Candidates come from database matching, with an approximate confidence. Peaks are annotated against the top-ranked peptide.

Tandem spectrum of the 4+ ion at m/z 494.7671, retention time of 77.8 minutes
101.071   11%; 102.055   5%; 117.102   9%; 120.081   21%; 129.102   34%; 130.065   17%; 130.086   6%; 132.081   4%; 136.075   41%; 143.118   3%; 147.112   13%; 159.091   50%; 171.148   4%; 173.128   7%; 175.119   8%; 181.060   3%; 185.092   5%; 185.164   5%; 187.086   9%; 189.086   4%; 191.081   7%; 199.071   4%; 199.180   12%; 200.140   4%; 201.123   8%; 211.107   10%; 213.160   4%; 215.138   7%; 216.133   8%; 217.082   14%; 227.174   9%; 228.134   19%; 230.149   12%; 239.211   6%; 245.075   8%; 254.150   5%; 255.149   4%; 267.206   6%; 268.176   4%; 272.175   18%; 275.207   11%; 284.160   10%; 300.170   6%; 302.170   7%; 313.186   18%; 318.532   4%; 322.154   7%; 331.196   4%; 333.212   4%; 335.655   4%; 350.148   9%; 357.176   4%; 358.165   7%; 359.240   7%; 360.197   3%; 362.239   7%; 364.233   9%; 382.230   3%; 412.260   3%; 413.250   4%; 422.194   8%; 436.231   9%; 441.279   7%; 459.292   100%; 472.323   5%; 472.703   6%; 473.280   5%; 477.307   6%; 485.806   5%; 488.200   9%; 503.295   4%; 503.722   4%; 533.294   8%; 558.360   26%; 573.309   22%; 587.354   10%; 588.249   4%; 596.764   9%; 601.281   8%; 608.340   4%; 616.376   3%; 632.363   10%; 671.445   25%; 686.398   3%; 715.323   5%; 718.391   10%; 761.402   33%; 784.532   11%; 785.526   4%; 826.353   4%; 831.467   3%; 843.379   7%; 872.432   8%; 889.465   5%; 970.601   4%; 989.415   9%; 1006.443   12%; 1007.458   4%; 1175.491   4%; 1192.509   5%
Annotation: 101.07 [immonium Q], 102.06 [immonium E], 129.10 [y1-H2O], 130.09 [y1-NH3], 136.08 [immonium Y], 147.11 [y1], 159.09 [immonium W], 185.09 [internal PS], 185.16 [internal IV-CO], 187.09 [b3++], 199.18 [internal II-CO], 200.14 [internal LN-CO], 213.16 [internal IV], 216.13 [internal SK], 217.08 [a2], 227.17 [internal II], 228.13 [internal LN], 230.15 [y4++], 245.08 [b2], 272.18 [internal WI-CO], 275.21 [y2], 284.16 [internal VPS], 300.17 [internal WI], 313.19 [internal PSK], 322.15 [internal YW-CO], 350.15 [internal YW], 358.17 [b6++], 362.24 [y3], 413.25 [internal WII], 422.19 [b7++], 441.28 [y4-H2O], 459.29 [y4], 485.81 [y8++], 488.20 [b4], 503.72 [b8++], 558.36 [y5], 588.25 [b9-NH3++], 596.76 [b9++], 601.28 [b5], 671.45 [y6], 715.32 [b6], 784.53 [y7], 826.35 [b7-NH3], 843.38 [b7], 970.60 [y8], 989.42 [b8-NH3], 1006.44 [b8], 1175.49 [b9-NH3]
Suggested sequence: DEKDLNQYWIIVPSKK (0.99)
Modified residues: none | Elemental formula: C91H142N22O27 | Explained intensity: 64% | Bond coverage: 14 of 15 | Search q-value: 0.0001 | Protein match: Ricin B lectin domain-containing protein (AXG93_4079s1000, A0A176VUP4) | Location: 322-337 | Taxon: Marchantia polymorpha | Observed mass: 1975.039 Da | Residues the ladder does not order: D1-E2

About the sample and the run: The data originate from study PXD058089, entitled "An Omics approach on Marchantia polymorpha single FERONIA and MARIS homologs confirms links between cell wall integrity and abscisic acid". The sample derives from Marchantia polymorpha. Recorded for this sample: run type: fraction series; material: thallus with rhizoids; pooled conditions: Tak-1, Tak-2, Mpfer-1, Mpmri-1; extract: strong cation exchange fractionation; fraction: SCX fraction 7. The peptides result from digestion with trypsin. Note that the data were acquired on Q Exactive Plus with HCD fragmentation.